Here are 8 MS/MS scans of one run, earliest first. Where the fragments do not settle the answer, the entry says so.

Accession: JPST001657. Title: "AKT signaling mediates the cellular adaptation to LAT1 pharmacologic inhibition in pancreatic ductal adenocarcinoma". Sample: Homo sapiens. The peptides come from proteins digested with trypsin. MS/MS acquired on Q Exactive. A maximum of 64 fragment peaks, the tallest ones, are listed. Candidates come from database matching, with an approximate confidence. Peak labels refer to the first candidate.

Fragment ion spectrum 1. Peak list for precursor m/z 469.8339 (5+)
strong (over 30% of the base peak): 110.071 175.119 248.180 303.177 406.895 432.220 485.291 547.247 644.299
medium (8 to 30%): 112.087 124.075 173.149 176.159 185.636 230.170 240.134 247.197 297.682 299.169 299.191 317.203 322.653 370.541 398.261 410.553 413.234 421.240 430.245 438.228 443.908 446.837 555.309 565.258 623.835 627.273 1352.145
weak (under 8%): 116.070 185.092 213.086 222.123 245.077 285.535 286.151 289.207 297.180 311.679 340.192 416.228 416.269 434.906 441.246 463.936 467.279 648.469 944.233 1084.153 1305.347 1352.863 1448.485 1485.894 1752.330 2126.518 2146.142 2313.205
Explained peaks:
110.071: imm(H)
112.087: imm(R-NH3)
175.119: y1
185.092: int. PD-CO
213.086: int. PD
230.170: whole tag
245.077: int. DE
286.151: y2-NH3
289.207: a1
303.177: y2
311.679: b4-H3PO4++
317.203: b1
322.653: y5++
340.192: b5-H3PO4++
398.261: b2-H2O
416.269: b2
432.220: y3
485.291: b3-H3PO4
547.247: y4
565.258: b3-H2O
627.273: y5-NH3
644.299: y5
Top candidate: [+229.1629]-SVS[+79.9663]HGSNHTQK[+229.1629]PDEQR, 80% or [+229.1629]-S[+79.9663]VSHGSNHTQK[+229.1629]PDEQR, 15%

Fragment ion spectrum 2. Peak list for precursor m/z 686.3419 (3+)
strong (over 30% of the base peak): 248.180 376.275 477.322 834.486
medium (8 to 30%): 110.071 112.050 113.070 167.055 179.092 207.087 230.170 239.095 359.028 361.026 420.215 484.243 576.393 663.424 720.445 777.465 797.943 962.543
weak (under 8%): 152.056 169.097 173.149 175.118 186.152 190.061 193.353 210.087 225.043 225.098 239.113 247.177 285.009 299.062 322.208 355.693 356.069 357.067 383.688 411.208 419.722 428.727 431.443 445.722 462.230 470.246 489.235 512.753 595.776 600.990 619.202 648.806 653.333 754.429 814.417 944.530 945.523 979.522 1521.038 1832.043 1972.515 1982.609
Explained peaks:
110.071: imm(H)
230.170: whole tag
376.275: y1
477.322: y2
576.393: y3
648.806: b12-H3PO4++
663.424: y4
720.445: y5
777.465: y6
834.486: y7
944.530: y8-H2O
945.523: y8-NH3
962.543: y8
Top candidate: [+229.1629]-ASSHS[+79.9663]SQTQGGGSVTK[+229.1629], 45% or [+229.1629]-ASS[+79.9663]HSSQTQGGGSVTK[+229.1629], 30% or [+229.1629]-AS[+79.9663]SHSSQTQGGGSVTK[+229.1629], 15% or [+229.1629]-ASSHSS[+79.9663]QTQGGGSVTK[+229.1629], 10%

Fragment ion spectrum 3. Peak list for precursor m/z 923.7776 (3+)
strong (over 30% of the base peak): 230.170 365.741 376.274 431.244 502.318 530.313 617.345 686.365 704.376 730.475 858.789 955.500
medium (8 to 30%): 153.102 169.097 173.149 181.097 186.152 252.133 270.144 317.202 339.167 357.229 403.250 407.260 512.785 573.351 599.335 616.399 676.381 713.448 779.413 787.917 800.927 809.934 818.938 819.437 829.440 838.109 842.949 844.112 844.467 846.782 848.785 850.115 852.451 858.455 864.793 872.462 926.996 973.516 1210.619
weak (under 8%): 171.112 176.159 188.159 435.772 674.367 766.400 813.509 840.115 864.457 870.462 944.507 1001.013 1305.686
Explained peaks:
169.097: int. PA
230.170: whole tag
252.133: int. PTA-H2O
270.144: int. PTA
317.202: b1
357.229: y4-NH3++
365.741: y4++
376.274: y1
403.250: a2
407.260: y5-H3PO4++
431.244: b2
502.318: a3
530.313: b3
599.335: b4-H2O
616.399: y3-NH3
617.345: b4
676.381: a5
686.365: b5-H2O
704.376: b5
713.448: y4-NH3
730.475: y4
809.934: y14-H3PO4++
813.509: y5-H3PO4
844.467: a7
872.462: b7
955.500: b8-H3PO4
Top candidate: [+229.1629]-SNVSSPAT[+79.9663]PTASSSSSTT[+79.9663]PTRK[+229.1629], 25% or [+229.1629]-SNVSSPATPTASSSSST[+79.9663]T[+79.9663]PTRK[+229.1629], 10% or [+229.1629]-SNVSSPATPTASSSS[+79.9663]STT[+79.9663]PTRK[+229.1629], 10% or [+229.1629]-SNVSSPATPTASS[+79.9663]SSSTT[+79.9663]PTRK[+229.1629], 10%

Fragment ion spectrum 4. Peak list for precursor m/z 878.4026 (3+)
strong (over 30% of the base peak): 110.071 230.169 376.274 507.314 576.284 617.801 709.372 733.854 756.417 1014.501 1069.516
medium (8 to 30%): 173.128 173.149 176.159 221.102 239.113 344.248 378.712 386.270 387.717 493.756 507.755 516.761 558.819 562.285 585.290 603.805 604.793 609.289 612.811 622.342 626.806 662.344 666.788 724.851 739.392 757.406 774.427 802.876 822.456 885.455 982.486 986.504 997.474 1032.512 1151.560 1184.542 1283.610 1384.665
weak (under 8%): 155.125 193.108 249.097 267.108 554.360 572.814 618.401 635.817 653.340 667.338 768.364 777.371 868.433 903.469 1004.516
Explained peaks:
110.071: imm(H)
230.169: whole tag
239.113: int. EH-CO
249.097: int. EH-H2O
267.108: int. EH
376.274: y1
378.712: b5-H2O++
386.270: b1
387.717: b5++
507.314: y2
507.755: b7-H2O++
516.761: b7++
554.360: b3-H2O
576.284: b8-H2O++
585.290: b8++
622.342: y3
626.806: b9-H3PO4++
666.788: b9-H2O++
709.372: y4
733.854: b11-H3PO4++
756.417: b5-H2O
757.406: b5-NH3
774.427: b5
777.371: b12-H3PO4++
822.456: y5
885.455: b6-H2O
903.469: b6
982.486: y6
1004.516: a7
1014.501: b7-H2O
1032.512: b7
1069.516: y7
1151.560: b8-H2O
1184.542: y8
1283.610: y9
Top candidate: [+229.1629]-RVSSDEEHT[+79.9663]VDSC[+57.0215]ISDMK[+229.1629], 95%

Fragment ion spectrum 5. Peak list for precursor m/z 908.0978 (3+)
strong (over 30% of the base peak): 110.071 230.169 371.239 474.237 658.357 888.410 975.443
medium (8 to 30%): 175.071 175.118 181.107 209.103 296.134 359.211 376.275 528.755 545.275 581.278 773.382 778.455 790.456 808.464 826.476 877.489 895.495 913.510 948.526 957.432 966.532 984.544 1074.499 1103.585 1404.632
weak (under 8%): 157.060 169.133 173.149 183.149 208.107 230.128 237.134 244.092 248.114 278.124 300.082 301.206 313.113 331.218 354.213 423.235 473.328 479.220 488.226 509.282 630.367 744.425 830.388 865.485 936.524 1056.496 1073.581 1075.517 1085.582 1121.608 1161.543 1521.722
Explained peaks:
110.071: imm(H)
157.060: int. SS-H2O
175.071: int. SS
175.118: y1
181.107: int. HA-CO
209.103: int. HA
230.169: whole tag
237.134: int. VH
331.218: a1
354.213: y3-NH3
359.211: b1
371.239: y3
474.237: b2
545.275: b3
630.367: a4
658.357: b4
773.382: b5
808.464: y8-H2O
826.476: y8
888.410: b6
895.495: y9-H3PO4
957.432: b7-H2O
966.532: y10-H3PO4
975.443: b7
1056.496: b8-H2O
1103.585: y11-H3PO4
1161.543: b9
1404.632: b12-H2O
Top candidate: [+229.1629]-EDALDDSVSSSSVHAS[+79.9663]PLASSPVR, 40% or [+229.1629]-EDALDDSVSSSS[+79.9663]VHASPLASSPVR, 30% or [+229.1629]-EDALDDSVSSS[+79.9663]SVHASPLASSPVR, 15% or [+229.1629]-EDALDDSVSS[+79.9663]SSVHASPLASSPVR, 15%

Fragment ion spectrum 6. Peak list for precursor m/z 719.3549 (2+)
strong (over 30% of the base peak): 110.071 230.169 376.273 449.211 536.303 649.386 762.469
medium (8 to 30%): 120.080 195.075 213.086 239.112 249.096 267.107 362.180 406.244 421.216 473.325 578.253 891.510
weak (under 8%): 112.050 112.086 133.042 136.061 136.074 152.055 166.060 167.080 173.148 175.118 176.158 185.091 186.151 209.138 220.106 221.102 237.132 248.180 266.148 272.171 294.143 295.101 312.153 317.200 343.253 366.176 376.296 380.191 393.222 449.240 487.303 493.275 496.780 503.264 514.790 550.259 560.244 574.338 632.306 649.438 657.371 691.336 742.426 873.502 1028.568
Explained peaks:
110.071: imm(H)
133.042: imm(C(cam))
209.138: int. VH-CO
213.086: b2-H3PO4
230.169: whole tag
237.132: int. VH
239.112: int. HE-CO
249.096: int. HE-H2O
267.107: int. HE
312.153: b3-H3PO4
362.180: int. HEI-H2O
366.176: int. VHE
376.273: y1
380.191: int. HEI
449.211: b4-H3PO4
493.275: int. HEIL
514.790: y6++
536.303: y2
578.253: b5-H3PO4
649.386: y3
691.336: b6-H3PO4
762.469: y4
873.502: y5-H2O
891.510: y5
1028.568: y6
Top candidate: [+42.0106]-S[+79.9663]TVHEILC[+57.0215]K[+229.1629], 75% or [+42.0106]-ST[+79.9663]VHEILC[+57.0215]K[+229.1629], 25%

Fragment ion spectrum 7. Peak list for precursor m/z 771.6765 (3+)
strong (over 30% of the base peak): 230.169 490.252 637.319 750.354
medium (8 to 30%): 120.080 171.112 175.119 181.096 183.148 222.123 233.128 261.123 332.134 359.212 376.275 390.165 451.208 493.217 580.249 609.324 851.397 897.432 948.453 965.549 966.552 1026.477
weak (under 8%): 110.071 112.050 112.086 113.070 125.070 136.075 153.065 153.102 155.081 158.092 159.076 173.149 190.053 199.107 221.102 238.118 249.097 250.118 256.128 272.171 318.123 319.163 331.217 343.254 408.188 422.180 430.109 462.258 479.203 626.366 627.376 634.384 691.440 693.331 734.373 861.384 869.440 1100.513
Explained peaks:
112.086: imm(R-NH3)
120.080: imm(F)
136.075: imm(Y)
158.092: y1-NH3
159.076: int. AS
171.112: int. GI
175.119: y1
181.096: int. PT-H2O
199.107: int. PT
230.169: whole tag
233.128: int. PY-CO
238.118: int. PTG-H2O
256.128: int. PTG
261.123: int. PY
318.123: y2-NH3
331.217: a1
359.212: b1
390.165: int. PYE
408.188: int. FPY
422.180: y3
462.258: a2
490.252: b2
493.217: y4
580.249: y5
609.324: a3
637.319: b3
693.331: y6
734.373: b4
750.354: y7
851.397: y8
869.440: a5
897.432: b5
948.453: y9
1026.477: b6
Top candidate: [+229.1629]-EMFPYEAST[+79.9663]PTGISASC[+57.0215]R, 80% or [+229.1629]-EMFPYEAS[+79.9663]TPTGISASC[+57.0215]R, 20%

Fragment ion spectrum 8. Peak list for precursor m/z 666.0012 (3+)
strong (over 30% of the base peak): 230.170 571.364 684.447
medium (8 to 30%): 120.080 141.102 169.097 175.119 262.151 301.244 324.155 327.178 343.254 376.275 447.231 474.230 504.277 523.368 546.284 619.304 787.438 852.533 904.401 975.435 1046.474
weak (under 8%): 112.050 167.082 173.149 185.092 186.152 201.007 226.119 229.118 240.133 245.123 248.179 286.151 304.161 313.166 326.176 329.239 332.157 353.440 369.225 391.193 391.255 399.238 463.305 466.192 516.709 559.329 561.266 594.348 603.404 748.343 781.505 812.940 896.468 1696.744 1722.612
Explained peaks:
141.102: int. PA-CO
169.097: int. PA
229.118: int. LD
230.170: whole tag
240.133: int. PAA
245.123: y2-NH3
262.151: y2
286.151: int. ER
343.254: b1
391.193: y3
504.277: y4
571.364: b3
619.304: y5
684.447: b4
748.343: y6
781.505: b5
852.533: b6
904.401: y8-H3PO4
975.435: y9-H3PO4
1046.474: y10-H3PO4
Top candidate: [+229.1629]-LLDLPAAASS[+79.9663]EDIERS, 60% or [+229.1629]-LLDLPAAAS[+79.9663]SEDIERS, 40%